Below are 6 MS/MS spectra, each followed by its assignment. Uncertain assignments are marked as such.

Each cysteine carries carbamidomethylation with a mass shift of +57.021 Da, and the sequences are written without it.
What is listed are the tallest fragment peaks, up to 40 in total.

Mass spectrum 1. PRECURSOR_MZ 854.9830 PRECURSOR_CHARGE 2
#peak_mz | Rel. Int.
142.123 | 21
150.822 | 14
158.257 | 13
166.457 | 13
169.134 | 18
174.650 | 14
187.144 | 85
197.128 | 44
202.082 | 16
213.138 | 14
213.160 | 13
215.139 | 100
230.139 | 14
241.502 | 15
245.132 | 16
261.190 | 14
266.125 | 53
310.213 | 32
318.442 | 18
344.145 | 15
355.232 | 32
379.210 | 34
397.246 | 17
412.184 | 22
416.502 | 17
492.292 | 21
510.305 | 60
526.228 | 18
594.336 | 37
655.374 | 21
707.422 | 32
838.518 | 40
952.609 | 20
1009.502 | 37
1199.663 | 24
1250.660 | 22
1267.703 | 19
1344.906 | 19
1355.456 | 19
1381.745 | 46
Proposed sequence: ITINDNSISKIHQIL
Chance of being right: 0.90
Protein: Malic enzyme (men-1, Q9U296); Residues: 161-175; Measured neutral mass: 1707.951 Da; Residues whose order the peaks leave open: I1-T2, D5-I8, S9-I11, H12-L15
Fragment assignments:
187.144 a2
197.128 b2-H2O
202.082 internal NS
215.139 b2
266.125 internal HQ
310.213 b3-H2O
355.232 y3-H2O
379.210 internal IHQ
492.292 y4-H2O
510.305 y4
838.518 y7
1199.663 b11
1267.703 y11
1381.745 y12

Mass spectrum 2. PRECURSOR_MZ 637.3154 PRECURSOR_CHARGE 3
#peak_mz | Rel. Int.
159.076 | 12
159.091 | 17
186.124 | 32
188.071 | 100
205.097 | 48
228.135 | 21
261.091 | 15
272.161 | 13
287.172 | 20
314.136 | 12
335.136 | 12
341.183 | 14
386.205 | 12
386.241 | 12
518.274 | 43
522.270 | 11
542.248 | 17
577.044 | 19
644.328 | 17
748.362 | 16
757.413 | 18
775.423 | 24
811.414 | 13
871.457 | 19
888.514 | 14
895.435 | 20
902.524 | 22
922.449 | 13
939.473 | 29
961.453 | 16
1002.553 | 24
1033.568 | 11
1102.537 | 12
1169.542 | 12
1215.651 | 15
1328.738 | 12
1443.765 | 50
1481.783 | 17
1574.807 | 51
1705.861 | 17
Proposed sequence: RFVDGKAKPSEIDMMW
Chance of being right: 0.90
Protein: NADH dehydrogenase [ubiquinone] flavoprotein 1, mitochondrial (nuo-1, Q17880); Residues: 409-424; Measured neutral mass: 1908.924 Da; Residues whose order the peaks leave open: R1-D4, G5-K8, P9-E11
Fragment assignments:
159.091 imm W
205.097 y1
314.136 internal PSE
518.274 b4
542.248 internal PSEID
902.524 b8
1215.651 b11
1328.738 b12
1443.765 b13
1574.807 b14
1705.861 b15

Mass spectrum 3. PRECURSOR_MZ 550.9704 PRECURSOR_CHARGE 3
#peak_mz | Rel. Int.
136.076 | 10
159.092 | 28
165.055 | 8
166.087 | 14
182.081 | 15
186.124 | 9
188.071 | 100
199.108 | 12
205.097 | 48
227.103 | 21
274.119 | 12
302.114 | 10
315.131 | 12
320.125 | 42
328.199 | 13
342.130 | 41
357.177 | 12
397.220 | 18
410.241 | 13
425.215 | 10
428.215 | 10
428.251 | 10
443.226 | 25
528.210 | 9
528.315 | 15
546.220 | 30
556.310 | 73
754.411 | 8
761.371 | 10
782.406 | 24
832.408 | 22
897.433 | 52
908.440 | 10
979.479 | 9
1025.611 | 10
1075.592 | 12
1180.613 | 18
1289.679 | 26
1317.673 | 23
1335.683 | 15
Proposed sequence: EGKIFPSERPGHALL
Chance of being right: 0.60
Other possibilities: another sequence or form (0.40)
Measured neutral mass: 1649.889 Da
Fragment assignments:
410.241 b4-H2O
428.251 b4
1180.613 b11-H2O
1317.673 b12-H2O
1335.683 b12

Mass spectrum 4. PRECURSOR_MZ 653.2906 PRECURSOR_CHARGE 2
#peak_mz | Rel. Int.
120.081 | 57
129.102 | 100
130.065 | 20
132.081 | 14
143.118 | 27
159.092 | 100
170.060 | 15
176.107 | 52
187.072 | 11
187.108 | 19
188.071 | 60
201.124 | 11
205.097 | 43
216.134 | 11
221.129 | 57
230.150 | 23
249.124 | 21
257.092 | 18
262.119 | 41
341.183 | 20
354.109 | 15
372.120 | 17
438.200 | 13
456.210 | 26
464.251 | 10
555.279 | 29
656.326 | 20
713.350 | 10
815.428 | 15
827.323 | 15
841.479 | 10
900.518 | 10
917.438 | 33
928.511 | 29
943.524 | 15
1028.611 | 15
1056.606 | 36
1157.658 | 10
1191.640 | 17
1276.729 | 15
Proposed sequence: WSDPDKDVTGW
Chance of being right: 0.90
Measured neutral mass: 1304.567 Da; Residues whose order the peaks leave open: W1-D3, P4-T9
Fragment assignments:
159.092 imm W
205.097 y1
262.119 y2
341.183 internal PDK
456.210 internal DPDK
555.279 internal PDKDV
656.326 internal PDKDVT
827.323 b7-NH3
917.438 y8

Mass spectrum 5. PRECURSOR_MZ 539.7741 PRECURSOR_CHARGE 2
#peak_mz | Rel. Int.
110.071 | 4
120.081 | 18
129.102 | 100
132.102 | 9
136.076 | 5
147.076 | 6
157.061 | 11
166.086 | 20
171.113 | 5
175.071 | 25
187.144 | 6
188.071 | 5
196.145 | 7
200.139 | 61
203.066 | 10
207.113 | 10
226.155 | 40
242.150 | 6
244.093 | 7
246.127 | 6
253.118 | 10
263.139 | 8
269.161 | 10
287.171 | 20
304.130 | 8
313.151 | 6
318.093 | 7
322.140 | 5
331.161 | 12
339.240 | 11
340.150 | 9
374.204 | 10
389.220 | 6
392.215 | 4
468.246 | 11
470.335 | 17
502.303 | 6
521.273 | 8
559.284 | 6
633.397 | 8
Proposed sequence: SDDQYPKIL
Chance of being right: 0.90
Protein: DNA polymerase V (CELE_K04C2.2, Q21210); Residues: 217-225; Measured neutral mass: 1077.534 Da; Residues whose order the peaks leave open: S1-D2, P6-I8
Fragment assignments:
132.102 y1
136.076 imm Y
175.071 a2
203.066 b2
318.093 b3
470.335 y4
633.397 y5

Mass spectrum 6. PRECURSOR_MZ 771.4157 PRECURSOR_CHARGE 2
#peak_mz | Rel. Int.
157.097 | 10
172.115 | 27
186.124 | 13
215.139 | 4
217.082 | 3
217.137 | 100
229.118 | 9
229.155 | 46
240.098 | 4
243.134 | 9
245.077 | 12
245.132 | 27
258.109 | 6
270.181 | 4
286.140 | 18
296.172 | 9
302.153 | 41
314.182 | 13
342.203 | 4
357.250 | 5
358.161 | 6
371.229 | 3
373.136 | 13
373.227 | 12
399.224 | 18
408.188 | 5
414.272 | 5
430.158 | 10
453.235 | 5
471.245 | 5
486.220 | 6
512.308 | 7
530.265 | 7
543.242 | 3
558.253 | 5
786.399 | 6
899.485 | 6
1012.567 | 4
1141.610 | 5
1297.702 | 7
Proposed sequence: MIGVELIDEQGKPL
Chance of being right: 0.99
Protein: Alanine--glyoxylate aminotransferase 2, mitochondrial (CELE_T09B4.8, O02158); Residues: 374-387; Measured neutral mass: 1540.817 Da; Residues whose order the peaks leave open: M1-I2, D8-Q10, P13-L14
Fragment assignments:
157.097 internal GV
186.124 internal GK
215.139 internal EL-CO
217.082 internal DE-CO
217.137 a2
229.118 internal VE
229.155 y2
240.098 internal EQ-H2O
243.134 internal EL
245.077 internal DE
245.132 b2
258.109 internal EQ
270.181 internal IGV
286.140 internal GVE
302.153 b3
314.182 internal QGK
342.203 internal VEL
357.250 y3
358.161 internal IDE
373.136 internal DEQ
399.224 internal IGVE
414.272 y4
430.158 internal DEQG
471.245 internal ELID
486.220 internal IDEQ
530.265 b5
786.399 y7
899.485 y8
1012.567 y9
1141.610 y10
1297.702 y12

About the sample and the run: This one is from Caenorhabditis elegans. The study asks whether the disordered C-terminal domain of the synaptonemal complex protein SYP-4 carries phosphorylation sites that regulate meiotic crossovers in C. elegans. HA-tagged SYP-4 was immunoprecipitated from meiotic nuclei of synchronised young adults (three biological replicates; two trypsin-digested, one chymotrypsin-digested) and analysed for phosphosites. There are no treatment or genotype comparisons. Digested with chymotrypsin.